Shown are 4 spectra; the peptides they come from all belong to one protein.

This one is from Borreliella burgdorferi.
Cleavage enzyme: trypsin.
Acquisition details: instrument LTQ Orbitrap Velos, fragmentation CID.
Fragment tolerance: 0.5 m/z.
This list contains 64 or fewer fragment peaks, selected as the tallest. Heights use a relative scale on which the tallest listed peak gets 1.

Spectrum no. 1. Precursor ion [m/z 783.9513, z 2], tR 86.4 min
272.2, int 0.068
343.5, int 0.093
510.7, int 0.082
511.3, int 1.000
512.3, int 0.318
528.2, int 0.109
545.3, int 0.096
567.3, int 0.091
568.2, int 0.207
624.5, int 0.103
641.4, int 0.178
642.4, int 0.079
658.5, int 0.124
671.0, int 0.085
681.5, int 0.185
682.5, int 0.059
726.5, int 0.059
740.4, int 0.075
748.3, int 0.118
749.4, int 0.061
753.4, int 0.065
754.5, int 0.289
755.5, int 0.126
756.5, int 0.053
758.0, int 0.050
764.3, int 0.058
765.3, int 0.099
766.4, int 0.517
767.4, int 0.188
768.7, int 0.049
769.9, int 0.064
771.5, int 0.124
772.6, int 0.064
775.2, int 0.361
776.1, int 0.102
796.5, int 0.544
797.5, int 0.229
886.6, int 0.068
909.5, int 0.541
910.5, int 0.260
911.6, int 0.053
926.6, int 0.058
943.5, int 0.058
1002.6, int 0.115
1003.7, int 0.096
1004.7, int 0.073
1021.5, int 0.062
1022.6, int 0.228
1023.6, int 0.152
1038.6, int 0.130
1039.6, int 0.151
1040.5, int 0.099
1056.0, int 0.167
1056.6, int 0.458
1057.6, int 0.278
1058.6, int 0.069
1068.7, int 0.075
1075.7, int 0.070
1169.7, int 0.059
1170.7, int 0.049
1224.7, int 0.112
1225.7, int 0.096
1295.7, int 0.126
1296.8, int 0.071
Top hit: ILGNFILDGIPAAPR (secure)
Assigned peaks:
272.2, int 0.068 y2
343.5, int 0.093 ?
510.7, int 0.082 ?
511.3, int 1.000 y5
512.3, int 0.318 y5+i
528.2, int 0.109 b5-17
545.3, int 0.096 b5
567.3, int 0.091 ?
568.2, int 0.207 ?
624.5, int 0.103 y6
641.4, int 0.178 b6-17
642.4, int 0.079 ?
658.5, int 0.124 b6
671.0, int 0.085 y13^2
681.5, int 0.185 y7
682.5, int 0.059 y7+i
726.5, int 0.059 ?
740.4, int 0.075 ?
748.3, int 0.118 ?
749.4, int 0.061 ?
753.4, int 0.065 b7-18
754.5, int 0.289 b7-17
755.5, int 0.126 b7-17+i
756.5, int 0.053 ?
758.0, int 0.050 ?
764.3, int 0.058 ?
765.3, int 0.099 ?
766.4, int 0.517 ?
767.4, int 0.188 ?
768.7, int 0.049 ?
769.9, int 0.064 ?
771.5, int 0.124 b7
772.6, int 0.064 b7+i
775.2, int 0.361 precursor-18^2
776.1, int 0.102 ?
796.5, int 0.544 y8
797.5, int 0.229 y8+i
886.6, int 0.068 b8
909.5, int 0.541 y9
910.5, int 0.260 y9+i
911.6, int 0.053 ?
926.6, int 0.058 b9-17
943.5, int 0.058 b9
1002.6, int 0.115 ?
1003.7, int 0.096 ?
1004.7, int 0.073 ?
1021.5, int 0.062 ?
1022.6, int 0.228 y10
1023.6, int 0.152 y10+i
1038.6, int 0.130 b10-18
1039.6, int 0.151 b10-17
1040.5, int 0.099 b10-17+i
1056.0, int 0.167 ?
1056.6, int 0.458 b10
1057.6, int 0.278 b10+i
1058.6, int 0.069 ?
1068.7, int 0.075 ?
1075.7, int 0.070 ?
1169.7, int 0.059 y11
1170.7, int 0.049 y11+i
1224.7, int 0.112 b12
1225.7, int 0.096 b12+i
1295.7, int 0.126 b13
1296.8, int 0.071 b13+i

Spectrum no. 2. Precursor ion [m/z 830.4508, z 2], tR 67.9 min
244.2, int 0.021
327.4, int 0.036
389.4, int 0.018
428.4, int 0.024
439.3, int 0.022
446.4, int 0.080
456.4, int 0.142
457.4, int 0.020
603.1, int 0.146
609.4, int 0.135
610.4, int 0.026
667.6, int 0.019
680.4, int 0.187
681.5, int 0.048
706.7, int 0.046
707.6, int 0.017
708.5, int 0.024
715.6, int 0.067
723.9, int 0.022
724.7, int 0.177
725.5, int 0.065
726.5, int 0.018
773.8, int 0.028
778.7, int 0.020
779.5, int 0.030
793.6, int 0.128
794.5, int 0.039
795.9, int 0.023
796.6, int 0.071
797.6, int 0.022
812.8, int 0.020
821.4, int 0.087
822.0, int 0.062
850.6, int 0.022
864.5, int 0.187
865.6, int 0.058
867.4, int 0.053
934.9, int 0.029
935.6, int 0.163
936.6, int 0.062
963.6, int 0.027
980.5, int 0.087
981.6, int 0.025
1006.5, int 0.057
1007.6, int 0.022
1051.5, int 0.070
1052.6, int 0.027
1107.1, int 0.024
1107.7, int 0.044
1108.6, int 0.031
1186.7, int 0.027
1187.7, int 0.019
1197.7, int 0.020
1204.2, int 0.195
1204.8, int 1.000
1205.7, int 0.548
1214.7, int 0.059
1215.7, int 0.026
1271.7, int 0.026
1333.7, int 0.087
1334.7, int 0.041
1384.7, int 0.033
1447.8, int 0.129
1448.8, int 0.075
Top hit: IVNEPTAAALAYGIEK (secure)
Assigned peaks:
244.2, int 0.021 ?
327.4, int 0.036 ?
389.4, int 0.018 y3
428.4, int 0.024 ?
439.3, int 0.022 b4-17
446.4, int 0.080 y4
456.4, int 0.142 b4
457.4, int 0.020 b4+i
603.1, int 0.146 y12^2
609.4, int 0.135 y5
610.4, int 0.026 y5+i
667.6, int 0.019 ?
680.4, int 0.187 y6
681.5, int 0.048 y6+i
706.7, int 0.046 ?
707.6, int 0.017 ?
708.5, int 0.024 b7-17
715.6, int 0.067 ?
723.9, int 0.022 ?
724.7, int 0.177 y14^2
725.5, int 0.065 b7
726.5, int 0.018 b7+i
773.8, int 0.028 ?
778.7, int 0.020 ?
779.5, int 0.030 b8-17
793.6, int 0.128 y7
794.5, int 0.039 y7+i
795.9, int 0.023 ?
796.6, int 0.071 b8
797.6, int 0.022 b8+i
812.8, int 0.020 ?
821.4, int 0.087 precursor-18^2
822.0, int 0.062 ?
850.6, int 0.022 b9-17
864.5, int 0.187 y8
865.6, int 0.058 y8+i
867.4, int 0.053 b9
934.9, int 0.029 ?
935.6, int 0.163 y9
936.6, int 0.062 y9+i
963.6, int 0.027 b10-17
980.5, int 0.087 b10
981.6, int 0.025 b10+i
1006.5, int 0.057 ?
1007.6, int 0.022 ?
1051.5, int 0.070 b11
1052.6, int 0.027 b11+i
1107.1, int 0.024 ?
1107.7, int 0.044 y11
1108.6, int 0.031 y11+i
1186.7, int 0.027 ?
1187.7, int 0.019 ?
1197.7, int 0.020 b12-17
1204.2, int 0.195 ?
1204.8, int 1.000 y12
1205.7, int 0.548 y12+i
1214.7, int 0.059 b12
1215.7, int 0.026 b12+i
1271.7, int 0.026 b13
1333.7, int 0.087 y13
1334.7, int 0.041 y13+i
1384.7, int 0.033 ?
1447.8, int 0.129 y14
1448.8, int 0.075 y14+i

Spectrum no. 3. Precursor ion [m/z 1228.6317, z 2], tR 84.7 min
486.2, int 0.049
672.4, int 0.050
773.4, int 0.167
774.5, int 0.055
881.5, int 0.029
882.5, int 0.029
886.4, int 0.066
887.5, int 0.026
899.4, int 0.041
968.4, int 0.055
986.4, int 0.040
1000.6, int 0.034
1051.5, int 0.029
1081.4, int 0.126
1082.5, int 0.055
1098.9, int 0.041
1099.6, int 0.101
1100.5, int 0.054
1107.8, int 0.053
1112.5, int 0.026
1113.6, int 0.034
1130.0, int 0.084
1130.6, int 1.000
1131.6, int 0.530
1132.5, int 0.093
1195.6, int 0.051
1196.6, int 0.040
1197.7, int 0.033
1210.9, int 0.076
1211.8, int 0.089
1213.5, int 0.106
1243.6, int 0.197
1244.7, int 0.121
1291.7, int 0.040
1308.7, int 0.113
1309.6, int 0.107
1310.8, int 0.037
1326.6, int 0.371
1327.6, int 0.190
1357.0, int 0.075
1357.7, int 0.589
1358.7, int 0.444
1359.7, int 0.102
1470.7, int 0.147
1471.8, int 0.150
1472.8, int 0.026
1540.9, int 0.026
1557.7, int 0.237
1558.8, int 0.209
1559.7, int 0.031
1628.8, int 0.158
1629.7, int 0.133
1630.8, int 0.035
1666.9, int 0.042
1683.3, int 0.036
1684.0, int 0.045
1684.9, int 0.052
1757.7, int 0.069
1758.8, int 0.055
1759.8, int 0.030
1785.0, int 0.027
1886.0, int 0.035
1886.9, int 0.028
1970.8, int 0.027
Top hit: IELSGAQEASINLPFITADANGPK (secure)
Assigned peaks:
486.2, int 0.049 y5
672.4, int 0.050 y7
773.4, int 0.167 y8
774.5, int 0.055 y8+i
881.5, int 0.029 b9-18
882.5, int 0.029 b9-17
886.4, int 0.066 y9
887.5, int 0.026 y9+i
899.4, int 0.041 b9
968.4, int 0.055 b10-18
986.4, int 0.040 b10
1000.6, int 0.034 ?
1051.5, int 0.029 ?
1081.4, int 0.126 b11-18
1082.5, int 0.055 ?
1098.9, int 0.041 ?
1099.6, int 0.101 b11
1100.5, int 0.054 b11+i
1107.8, int 0.053 y22^2
1112.5, int 0.026 y11-18
1113.6, int 0.034 y11-17
1130.0, int 0.084 ?
1130.6, int 1.000 y11
1131.6, int 0.530 y11+i
1132.5, int 0.093 ?
1195.6, int 0.051 b12-18
1196.6, int 0.040 ?
1197.7, int 0.033 ?
1210.9, int 0.076 ?
1211.8, int 0.089 ?
1213.5, int 0.106 b12
1243.6, int 0.197 y12
1244.7, int 0.121 y12+i
1291.7, int 0.040 ?
1308.7, int 0.113 b13-18
1309.6, int 0.107 ?
1310.8, int 0.037 ?
1326.6, int 0.371 b13
1327.6, int 0.190 b13+i
1357.0, int 0.075 ?
1357.7, int 0.589 y13
1358.7, int 0.444 y13+i
1359.7, int 0.102 ?
1470.7, int 0.147 y14
1471.8, int 0.150 y14+i
1472.8, int 0.026 ?
1540.9, int 0.026 y15-17
1557.7, int 0.237 y15
1558.8, int 0.209 y15+i
1559.7, int 0.031 ?
1628.8, int 0.158 y16
1629.7, int 0.133 y16+i
1630.8, int 0.035 ?
1666.9, int 0.042 b16-17
1683.3, int 0.036 ?
1684.0, int 0.045 ?
1684.9, int 0.052 ?
1757.7, int 0.069 y17
1758.8, int 0.055 y17+i
1759.8, int 0.030 ?
1785.0, int 0.027 b17
1886.0, int 0.035 y18
1886.9, int 0.028 y18+i
1970.8, int 0.027 b19

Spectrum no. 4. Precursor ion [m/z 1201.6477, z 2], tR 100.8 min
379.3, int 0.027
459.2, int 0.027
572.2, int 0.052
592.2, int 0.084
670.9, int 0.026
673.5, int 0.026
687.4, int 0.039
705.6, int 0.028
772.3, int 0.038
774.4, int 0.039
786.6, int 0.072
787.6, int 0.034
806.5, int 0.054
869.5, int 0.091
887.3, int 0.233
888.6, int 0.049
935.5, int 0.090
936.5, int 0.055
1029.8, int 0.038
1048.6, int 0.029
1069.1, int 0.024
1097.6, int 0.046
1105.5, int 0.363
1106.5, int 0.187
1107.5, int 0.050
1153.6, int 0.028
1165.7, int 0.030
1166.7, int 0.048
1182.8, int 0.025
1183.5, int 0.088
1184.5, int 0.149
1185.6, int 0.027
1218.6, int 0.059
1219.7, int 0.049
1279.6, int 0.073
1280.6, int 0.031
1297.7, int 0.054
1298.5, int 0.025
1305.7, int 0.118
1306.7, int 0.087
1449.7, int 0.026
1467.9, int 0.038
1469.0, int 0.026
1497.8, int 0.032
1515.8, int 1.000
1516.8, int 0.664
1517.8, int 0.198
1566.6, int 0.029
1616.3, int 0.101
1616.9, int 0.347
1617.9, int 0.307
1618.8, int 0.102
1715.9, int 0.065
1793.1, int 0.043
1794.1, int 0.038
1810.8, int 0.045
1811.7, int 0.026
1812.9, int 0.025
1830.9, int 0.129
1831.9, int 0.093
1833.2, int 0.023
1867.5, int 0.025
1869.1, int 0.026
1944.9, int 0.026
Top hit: DMVLLDVTPLSLGIETLGGVMTK (secure)
Assigned peaks:
379.3, int 0.027 y3
459.2, int 0.027 b4
572.2, int 0.052 b5
592.2, int 0.084 y6
670.9, int 0.026 ?
673.5, int 0.026 ?
687.4, int 0.039 ?
705.6, int 0.028 ?
772.3, int 0.038 ?
774.4, int 0.039 ?
786.6, int 0.072 ?
787.6, int 0.034 ?
806.5, int 0.054 y8
869.5, int 0.091 b8-18
887.3, int 0.233 b8
888.6, int 0.049 ?
935.5, int 0.090 y9
936.5, int 0.055 y9+i
1029.8, int 0.038 ?
1048.6, int 0.029 y10
1069.1, int 0.024 ?
1097.6, int 0.046 b10
1105.5, int 0.363 y11
1106.5, int 0.187 y11+i
1107.5, int 0.050 ?
1153.6, int 0.028 ?
1165.7, int 0.030 ?
1166.7, int 0.048 b11-18
1182.8, int 0.025 ?
1183.5, int 0.088 ?
1184.5, int 0.149 b11
1185.6, int 0.027 b11+i
1218.6, int 0.059 y12
1219.7, int 0.049 y12+i
1279.6, int 0.073 b12-18
1280.6, int 0.031 b12-18+i
1297.7, int 0.054 b12
1298.5, int 0.025 b12+i
1305.7, int 0.118 y13
1306.7, int 0.087 y13+i
1449.7, int 0.026 b14-18
1467.9, int 0.038 ?
1469.0, int 0.026 ?
1497.8, int 0.032 y15-18
1515.8, int 1.000 y15
1516.8, int 0.664 y15+i
1517.8, int 0.198 ?
1566.6, int 0.029 ?
1616.3, int 0.101 ?
1616.9, int 0.347 y16
1617.9, int 0.307 y16+i
1618.8, int 0.102 ?
1715.9, int 0.065 y17
1793.1, int 0.043 ?
1794.1, int 0.038 ?
1810.8, int 0.045 ?
1811.7, int 0.026 ?
1812.9, int 0.025 ?
1830.9, int 0.129 y18
1831.9, int 0.093 y18+i
1833.2, int 0.023 ?
1867.5, int 0.025 ?
1869.1, int 0.026 ?
1944.9, int 0.026 ?

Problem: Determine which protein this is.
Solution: Chaperone protein DnaK (dnaK, P0C922).

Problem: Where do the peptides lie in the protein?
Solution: IVNEPTAAALAYGIEK (168-183), IELSGAQEASINLPFITADANGPK (266-289), DMVLLDVTPLSLGIETLGGVMTK (383-405), ILGNFILDGIPAAPR (448-462).

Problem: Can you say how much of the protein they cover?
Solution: 78 of 635 amino acid residues (12%).